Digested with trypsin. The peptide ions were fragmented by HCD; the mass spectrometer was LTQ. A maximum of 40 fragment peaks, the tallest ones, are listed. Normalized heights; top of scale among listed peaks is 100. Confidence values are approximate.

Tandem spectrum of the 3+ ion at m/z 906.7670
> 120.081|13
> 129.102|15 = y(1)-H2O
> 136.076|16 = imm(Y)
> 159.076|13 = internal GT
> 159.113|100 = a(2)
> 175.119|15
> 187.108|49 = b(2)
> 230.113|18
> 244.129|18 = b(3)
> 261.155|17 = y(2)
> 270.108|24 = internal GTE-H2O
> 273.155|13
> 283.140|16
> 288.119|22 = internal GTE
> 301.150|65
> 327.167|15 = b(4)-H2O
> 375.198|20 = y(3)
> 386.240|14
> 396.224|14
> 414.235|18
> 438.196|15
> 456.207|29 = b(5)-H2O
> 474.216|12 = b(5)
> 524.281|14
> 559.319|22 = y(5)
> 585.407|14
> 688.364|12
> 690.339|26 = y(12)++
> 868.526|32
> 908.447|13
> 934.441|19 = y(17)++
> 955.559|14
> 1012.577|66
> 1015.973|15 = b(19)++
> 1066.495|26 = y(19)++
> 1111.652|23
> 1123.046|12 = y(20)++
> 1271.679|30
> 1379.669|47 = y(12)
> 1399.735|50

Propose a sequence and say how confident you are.
#1 SVGTEITYGNSMVPDHGWVEALNNK (99%)

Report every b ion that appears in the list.
b2, b3, b5 and b19.

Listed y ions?
y2, y3, y5, y12, y17, y19 and y20.